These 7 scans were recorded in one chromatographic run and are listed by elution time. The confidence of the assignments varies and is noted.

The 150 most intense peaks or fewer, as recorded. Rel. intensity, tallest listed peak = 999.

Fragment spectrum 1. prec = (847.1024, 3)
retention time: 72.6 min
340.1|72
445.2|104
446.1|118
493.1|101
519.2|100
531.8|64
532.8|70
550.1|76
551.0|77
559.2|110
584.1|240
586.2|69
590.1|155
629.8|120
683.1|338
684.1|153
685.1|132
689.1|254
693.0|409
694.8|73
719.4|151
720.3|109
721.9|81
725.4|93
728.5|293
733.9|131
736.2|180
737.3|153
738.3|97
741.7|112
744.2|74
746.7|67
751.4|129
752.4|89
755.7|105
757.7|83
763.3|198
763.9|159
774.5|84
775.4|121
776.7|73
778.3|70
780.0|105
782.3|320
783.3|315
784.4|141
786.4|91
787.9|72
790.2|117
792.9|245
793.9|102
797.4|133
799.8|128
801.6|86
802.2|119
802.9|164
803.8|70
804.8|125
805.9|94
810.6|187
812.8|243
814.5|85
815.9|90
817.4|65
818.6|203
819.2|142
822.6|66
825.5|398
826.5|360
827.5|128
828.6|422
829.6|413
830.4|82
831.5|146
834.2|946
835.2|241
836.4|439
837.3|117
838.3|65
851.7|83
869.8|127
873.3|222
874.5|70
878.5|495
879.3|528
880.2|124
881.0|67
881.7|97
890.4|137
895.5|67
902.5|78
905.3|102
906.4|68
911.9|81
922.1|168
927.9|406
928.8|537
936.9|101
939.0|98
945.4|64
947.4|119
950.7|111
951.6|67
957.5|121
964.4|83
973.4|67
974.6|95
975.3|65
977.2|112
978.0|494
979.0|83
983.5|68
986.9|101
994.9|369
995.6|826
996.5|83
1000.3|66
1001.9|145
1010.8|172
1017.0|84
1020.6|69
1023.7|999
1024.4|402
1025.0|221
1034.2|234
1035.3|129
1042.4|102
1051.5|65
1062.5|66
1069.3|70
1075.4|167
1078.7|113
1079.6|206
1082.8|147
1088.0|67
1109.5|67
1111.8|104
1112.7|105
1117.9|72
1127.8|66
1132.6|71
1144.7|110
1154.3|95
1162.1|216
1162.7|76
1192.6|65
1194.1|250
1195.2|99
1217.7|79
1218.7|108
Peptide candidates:
1) YSNQGPLENDLVVHVALVAESQR as its M+1 isotope - 0.60
2) YSN[Deamidated]QGPLENDLVVHVALVAESQR - 0.10
3) YSNQGPLEN[Deamidated]DLVVHVALVAESQR - 0.10
4) YSNQ[Deamidated]GPLENDLVVHVALVAESQR - 0.05
Neutral mass: 2538.285 Da (M+1 peak)
Ions assigned, taking the likeliest candidate: {"493.1": "b4", "519.2": "y4", "683.1": "y19^3+", "825.5": "y15^2+", "873.3": "y8", "874.5": "y8 iso1", "994.9": "y18^2+", "1023.7": "y19^2+", "1144.7": "y21^2+"}

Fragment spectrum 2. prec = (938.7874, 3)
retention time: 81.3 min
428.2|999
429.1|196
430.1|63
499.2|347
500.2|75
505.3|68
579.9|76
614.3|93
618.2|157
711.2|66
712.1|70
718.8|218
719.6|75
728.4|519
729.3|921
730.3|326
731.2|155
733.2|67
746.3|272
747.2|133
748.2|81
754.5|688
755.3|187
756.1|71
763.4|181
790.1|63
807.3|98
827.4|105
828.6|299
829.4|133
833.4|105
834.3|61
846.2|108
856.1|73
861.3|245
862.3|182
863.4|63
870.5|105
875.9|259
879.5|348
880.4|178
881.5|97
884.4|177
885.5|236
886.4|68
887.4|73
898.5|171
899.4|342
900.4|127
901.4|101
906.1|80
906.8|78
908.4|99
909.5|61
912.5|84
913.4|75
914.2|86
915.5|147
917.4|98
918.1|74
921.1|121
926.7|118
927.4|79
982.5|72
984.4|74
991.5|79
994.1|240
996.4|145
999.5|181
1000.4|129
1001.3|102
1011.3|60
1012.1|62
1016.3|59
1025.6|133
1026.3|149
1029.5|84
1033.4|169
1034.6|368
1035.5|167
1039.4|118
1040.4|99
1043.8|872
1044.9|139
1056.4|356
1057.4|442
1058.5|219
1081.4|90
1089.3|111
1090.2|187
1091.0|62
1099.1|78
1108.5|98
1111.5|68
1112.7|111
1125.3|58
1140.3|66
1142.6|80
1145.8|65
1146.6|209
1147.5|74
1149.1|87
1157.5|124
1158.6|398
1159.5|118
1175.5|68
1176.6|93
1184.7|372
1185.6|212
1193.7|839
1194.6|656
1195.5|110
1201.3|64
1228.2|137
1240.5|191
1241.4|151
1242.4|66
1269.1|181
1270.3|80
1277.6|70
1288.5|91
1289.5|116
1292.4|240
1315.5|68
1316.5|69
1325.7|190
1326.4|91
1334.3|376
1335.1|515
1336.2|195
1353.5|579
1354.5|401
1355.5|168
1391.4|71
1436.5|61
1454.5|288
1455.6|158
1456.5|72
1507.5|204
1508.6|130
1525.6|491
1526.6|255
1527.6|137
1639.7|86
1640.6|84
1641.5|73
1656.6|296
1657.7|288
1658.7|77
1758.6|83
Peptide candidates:
1) IVEYLQSYDEITAMTGDGVNDAPALK as its M+1 isotope - 0.80
2) IVEYLQSYDEITAMTGDGVN[Deamidated]DAPALK - 0.05
Neutral mass: 2813.340 Da (M+1 peak)
Ions assigned, taking the likeliest candidate: {"428.2": "y4", "429.1": "y4 iso1", "499.2": "y5", "505.3": "b4", "614.3": "y6", "618.2": "b5", "728.4": "y7", "746.3": "b6", "747.2": "b6 iso1", "754.5": "b13-18^2+", "763.4": "b13^2+", "827.4": "y8", "833.4": "b7", "834.3": "b7 iso1", "879.5": "b15^2+", "884.4": "y9", "994.1": "b18^2+", "996.4": "b8", "999.5": "y10", "1000.4": "y10 iso1", "1034.6": "y20^2+", "1039.4": "y11-17", "1040.4": "y11-17 iso1", "1043.8": "b19^2+", "1056.4": "y11", "1111.5": "b9", "1157.5": "y12", "1184.7": "b22-18^2+", "1193.7": "b22^2+", "1240.5": "b10", "1241.4": "b10 iso1", "1277.6": "b24^2+", "1288.5": "y13", "1334.3": "b25^2+", "1353.5": "b11", "1354.5": "b11 iso1", "1436.5": "b12-18", "1454.5": "b12", "1455.6": "b12 iso1", "1525.6": "b13", "1526.6": "b13 iso1", "1656.6": "b14", "1657.7": "b14 iso1"}

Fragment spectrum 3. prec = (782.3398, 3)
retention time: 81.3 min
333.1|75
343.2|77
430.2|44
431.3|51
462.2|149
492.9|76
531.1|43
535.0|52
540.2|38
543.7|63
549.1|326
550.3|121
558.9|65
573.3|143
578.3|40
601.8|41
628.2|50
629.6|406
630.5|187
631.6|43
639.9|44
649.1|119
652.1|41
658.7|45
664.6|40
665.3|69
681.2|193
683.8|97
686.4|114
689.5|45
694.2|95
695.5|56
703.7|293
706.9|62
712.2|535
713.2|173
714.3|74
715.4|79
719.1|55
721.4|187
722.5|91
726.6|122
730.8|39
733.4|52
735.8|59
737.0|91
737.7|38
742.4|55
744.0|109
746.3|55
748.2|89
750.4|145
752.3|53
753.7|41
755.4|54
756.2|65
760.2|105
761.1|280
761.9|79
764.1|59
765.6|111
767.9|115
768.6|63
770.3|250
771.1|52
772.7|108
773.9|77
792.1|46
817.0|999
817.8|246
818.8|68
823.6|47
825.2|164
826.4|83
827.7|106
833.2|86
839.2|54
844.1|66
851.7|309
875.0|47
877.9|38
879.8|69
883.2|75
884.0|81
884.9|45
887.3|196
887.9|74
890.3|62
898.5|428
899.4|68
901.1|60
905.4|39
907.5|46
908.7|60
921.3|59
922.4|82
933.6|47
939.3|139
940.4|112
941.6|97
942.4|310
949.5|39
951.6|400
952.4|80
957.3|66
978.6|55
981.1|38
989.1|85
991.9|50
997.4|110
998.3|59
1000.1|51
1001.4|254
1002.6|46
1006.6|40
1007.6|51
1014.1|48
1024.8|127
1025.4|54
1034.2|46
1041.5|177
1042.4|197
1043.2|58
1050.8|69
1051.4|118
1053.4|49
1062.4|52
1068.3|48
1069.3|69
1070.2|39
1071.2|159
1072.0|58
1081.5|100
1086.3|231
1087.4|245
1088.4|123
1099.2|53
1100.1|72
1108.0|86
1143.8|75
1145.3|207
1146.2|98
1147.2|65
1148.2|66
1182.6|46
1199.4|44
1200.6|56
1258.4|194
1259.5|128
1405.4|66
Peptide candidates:
1) C[Carbamidomethyl]NENYTTDFIFNLYSEEGK as its M+1 isotope - 0.90
Backbone bonds with an ion: 10 of 18; Neutral mass: 2343.998 Da (M+1 peak)
Ions assigned: {"333.1": "y3", "462.2": "y4", "531.1": "y5-18", "543.7": "y9^2+", "549.1": "y5", "550.3": "y5 iso1", "573.3": "b9^2+", "629.6": "b10^2+", "681.2": "b5", "694.2": "y6-18 or b11-18^2+", "703.7": "b11^2+", "712.2": "y6", "713.2": "y6 iso1", "760.2": "b12^2+", "764.1": "b6-18", "817.0": "b13^2+", "825.2": "y7", "883.2": "b7", "898.5": "b14^2+", "921.3": "y8-18", "939.3": "y8", "997.4": "b16-18^2+", "1086.3": "y9", "1145.3": "b9", "1146.2": "b9 iso1", "1199.4": "y10", "1258.4": "b10", "1259.5": "b10 iso1", "1405.4": "b11"}

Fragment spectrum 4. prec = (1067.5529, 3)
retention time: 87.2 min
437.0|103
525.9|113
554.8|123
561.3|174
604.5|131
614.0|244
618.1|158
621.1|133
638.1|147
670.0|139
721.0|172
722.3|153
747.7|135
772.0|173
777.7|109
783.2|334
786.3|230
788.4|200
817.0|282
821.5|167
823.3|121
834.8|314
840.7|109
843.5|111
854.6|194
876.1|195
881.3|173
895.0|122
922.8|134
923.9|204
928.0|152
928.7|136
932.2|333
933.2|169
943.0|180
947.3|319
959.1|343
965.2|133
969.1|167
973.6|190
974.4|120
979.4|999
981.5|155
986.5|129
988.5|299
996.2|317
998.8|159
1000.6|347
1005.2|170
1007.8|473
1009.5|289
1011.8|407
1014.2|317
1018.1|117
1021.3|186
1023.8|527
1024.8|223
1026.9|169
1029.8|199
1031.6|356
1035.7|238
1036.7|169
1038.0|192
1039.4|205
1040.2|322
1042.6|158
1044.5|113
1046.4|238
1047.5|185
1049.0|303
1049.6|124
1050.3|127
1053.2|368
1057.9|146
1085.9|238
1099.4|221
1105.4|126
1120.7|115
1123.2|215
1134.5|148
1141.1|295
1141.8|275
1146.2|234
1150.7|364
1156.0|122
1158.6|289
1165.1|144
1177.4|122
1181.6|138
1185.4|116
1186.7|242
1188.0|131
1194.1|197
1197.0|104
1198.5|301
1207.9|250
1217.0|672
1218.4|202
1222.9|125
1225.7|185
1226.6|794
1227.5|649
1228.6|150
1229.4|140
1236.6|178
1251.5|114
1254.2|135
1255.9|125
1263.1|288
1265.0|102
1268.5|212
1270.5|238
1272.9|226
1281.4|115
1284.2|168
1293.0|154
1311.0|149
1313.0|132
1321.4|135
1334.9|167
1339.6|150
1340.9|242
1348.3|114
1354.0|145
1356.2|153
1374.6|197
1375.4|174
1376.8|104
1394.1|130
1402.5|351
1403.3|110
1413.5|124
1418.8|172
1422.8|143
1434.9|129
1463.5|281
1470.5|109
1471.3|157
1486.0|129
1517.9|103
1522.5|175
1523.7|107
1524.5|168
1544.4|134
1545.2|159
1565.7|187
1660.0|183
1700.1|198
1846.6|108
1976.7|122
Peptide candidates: none found
Neutral mass: 3199.637 Da

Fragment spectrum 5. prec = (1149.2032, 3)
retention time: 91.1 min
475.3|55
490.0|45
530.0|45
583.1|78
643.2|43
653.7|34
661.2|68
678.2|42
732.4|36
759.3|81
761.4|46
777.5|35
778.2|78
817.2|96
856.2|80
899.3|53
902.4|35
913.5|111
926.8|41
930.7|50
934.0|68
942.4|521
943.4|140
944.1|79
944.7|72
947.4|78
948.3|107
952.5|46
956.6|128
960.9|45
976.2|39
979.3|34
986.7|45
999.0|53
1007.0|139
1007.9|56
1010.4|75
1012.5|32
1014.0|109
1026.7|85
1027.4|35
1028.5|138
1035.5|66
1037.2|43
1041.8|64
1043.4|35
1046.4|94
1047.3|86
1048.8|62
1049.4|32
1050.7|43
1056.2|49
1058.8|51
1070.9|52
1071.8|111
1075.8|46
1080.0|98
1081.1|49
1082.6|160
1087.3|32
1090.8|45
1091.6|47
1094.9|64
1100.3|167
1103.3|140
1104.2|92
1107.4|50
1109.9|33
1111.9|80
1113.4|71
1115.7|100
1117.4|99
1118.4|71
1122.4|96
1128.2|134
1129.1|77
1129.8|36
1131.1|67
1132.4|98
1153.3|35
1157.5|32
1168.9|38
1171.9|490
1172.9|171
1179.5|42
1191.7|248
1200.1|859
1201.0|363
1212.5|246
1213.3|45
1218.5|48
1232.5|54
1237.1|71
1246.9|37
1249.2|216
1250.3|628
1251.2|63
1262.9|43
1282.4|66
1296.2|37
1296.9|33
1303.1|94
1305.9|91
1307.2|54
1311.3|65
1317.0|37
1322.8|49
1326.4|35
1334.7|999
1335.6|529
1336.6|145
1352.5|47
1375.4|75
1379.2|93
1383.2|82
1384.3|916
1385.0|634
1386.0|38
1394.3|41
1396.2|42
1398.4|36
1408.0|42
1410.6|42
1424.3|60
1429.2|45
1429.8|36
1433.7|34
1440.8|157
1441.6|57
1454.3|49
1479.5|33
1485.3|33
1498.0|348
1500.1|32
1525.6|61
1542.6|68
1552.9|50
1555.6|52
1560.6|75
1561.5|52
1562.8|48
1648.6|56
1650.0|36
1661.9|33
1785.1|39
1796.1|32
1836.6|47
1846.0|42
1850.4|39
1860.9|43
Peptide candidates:
1) SSYLNIVGLVGSIDNDFC[Carbamidomethyl]GTDM[Oxidation]TIGTDSALHR as its M+1 isotope - 0.50
2) SSYLN[Deamidated]IVGLVGSIDNDFC[Carbamidomethyl]GTDM[Oxidation]TIGTDSALHR - 0.30
A deamidated peptide is hard to tell from a heavier isotope of the unmodified one.
Neutral mass: 3444.588 Da (M+1 peak)
Ions assigned, taking the likeliest candidate: {"759.3": "b7-18", "777.5": "b7", "856.2": "y8", "947.4": "b9", "1014.0": "y18^2+", "1028.5": "b10-18", "1046.4": "b10", "1071.8": "y19^2+", "1128.2": "y20^2+", "1171.9": "y21^2+", "1200.1": "y22^2+", "1305.9": "y24^2+", "1334.7": "y25^2+", "1384.3": "y26^2+", "1433.7": "y13", "1440.8": "y27^2+", "1498.0": "y28^2+"}

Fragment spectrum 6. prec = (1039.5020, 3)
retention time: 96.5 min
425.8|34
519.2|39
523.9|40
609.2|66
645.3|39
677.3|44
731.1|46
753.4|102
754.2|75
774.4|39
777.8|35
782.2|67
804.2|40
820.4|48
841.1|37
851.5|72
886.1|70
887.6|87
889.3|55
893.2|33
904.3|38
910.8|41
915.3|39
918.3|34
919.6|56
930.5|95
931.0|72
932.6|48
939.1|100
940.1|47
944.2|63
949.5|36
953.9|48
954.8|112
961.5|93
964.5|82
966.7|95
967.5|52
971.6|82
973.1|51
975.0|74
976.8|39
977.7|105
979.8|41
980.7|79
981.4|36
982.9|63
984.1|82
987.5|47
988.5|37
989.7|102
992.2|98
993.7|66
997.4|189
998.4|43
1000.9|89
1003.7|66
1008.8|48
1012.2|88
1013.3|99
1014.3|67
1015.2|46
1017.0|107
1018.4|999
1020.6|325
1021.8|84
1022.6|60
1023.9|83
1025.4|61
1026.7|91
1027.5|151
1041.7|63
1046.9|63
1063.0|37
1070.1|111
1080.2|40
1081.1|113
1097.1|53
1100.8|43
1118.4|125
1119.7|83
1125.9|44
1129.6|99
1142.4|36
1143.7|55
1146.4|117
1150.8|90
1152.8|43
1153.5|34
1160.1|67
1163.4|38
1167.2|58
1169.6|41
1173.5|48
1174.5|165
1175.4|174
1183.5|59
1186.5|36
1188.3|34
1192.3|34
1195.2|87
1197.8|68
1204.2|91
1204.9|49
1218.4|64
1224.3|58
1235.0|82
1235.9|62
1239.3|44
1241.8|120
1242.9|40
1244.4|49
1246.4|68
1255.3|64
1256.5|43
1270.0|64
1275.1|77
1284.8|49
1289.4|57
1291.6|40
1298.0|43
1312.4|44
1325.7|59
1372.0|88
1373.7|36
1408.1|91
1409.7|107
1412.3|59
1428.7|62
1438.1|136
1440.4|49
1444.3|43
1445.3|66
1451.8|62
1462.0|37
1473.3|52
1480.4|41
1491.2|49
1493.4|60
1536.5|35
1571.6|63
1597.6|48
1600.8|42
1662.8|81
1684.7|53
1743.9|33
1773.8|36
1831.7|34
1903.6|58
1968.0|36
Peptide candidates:
1) MVALMQEKNDLQLQ[Deamidated]VQAEADGLADAEER - 0.10
2) MVALMQEKNDLQ[Deamidated]LQVQAEADGLADAEER - 0.10
3) MVALMQEKNDLQLQVQ[Deamidated]AEADGLADAEER - 0.05
The peaks do not settle the modification site.
Neutral mass: 3115.484 Da
Ions assigned, taking the likeliest candidate: {"971.6": "b17^2+", "1175.4": "y11", "1408.1": "y25^2+", "1493.4": "y27^2+"}

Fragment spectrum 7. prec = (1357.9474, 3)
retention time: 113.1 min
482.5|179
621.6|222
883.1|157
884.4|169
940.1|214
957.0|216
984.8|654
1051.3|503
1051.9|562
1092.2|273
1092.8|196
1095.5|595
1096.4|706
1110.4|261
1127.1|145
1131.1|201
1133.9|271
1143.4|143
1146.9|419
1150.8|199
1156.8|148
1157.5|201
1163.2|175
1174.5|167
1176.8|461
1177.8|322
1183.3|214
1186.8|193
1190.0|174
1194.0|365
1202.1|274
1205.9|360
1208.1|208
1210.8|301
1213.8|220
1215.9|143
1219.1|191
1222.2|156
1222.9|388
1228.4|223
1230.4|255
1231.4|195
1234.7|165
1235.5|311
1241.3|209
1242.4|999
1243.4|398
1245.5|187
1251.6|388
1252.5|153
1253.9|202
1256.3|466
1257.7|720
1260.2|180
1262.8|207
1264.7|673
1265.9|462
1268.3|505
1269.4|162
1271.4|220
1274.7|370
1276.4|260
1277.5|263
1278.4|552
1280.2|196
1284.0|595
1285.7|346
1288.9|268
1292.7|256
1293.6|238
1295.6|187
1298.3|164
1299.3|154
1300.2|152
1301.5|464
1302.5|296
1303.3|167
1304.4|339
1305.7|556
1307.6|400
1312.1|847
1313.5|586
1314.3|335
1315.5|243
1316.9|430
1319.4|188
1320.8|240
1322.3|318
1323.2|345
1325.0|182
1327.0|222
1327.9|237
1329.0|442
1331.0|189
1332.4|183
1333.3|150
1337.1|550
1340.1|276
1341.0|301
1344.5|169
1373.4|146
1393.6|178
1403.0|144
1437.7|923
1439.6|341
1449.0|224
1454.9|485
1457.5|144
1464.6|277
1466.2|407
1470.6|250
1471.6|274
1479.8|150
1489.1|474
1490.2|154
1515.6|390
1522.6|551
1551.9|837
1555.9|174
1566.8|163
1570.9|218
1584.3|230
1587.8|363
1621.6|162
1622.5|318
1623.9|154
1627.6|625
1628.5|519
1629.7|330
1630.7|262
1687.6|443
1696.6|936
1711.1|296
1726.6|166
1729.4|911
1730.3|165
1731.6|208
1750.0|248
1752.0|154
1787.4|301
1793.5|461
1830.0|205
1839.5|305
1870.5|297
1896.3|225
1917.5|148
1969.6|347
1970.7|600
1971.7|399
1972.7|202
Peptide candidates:
1) SLGQNPTEAELQDMINEVDADGN[Deamidated]GTIDFPEFLTMMAR as its M+1 isotope - 0.60
Neutral mass: 4070.820 Da (M+1 peak)
Ions assigned: {"1051.9": "y19^2+", "1095.5": "y9", "1222.9": "y22^2+", "1242.4": "y10", "1243.4": "y10 iso1", "1268.3": "b12", "1269.4": "b12 iso1", "1301.5": "b25^2+", "1344.5": "y24^2+", "1466.2": "y26^2+", "1470.6": "y12", "1471.6": "y12 iso1", "1489.1": "b28^2+", "1522.6": "y27^2+", "1622.5": "y29^2+", "1627.6": "b15", "1687.6": "y30^2+", "1726.6": "y15-17", "1731.6": "b32^2+", "1870.5": "b17"}

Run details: Enzyme: trypsin. Fragmentation was carried out by CID. MS2 resolution: low (0.5 m/z tolerance).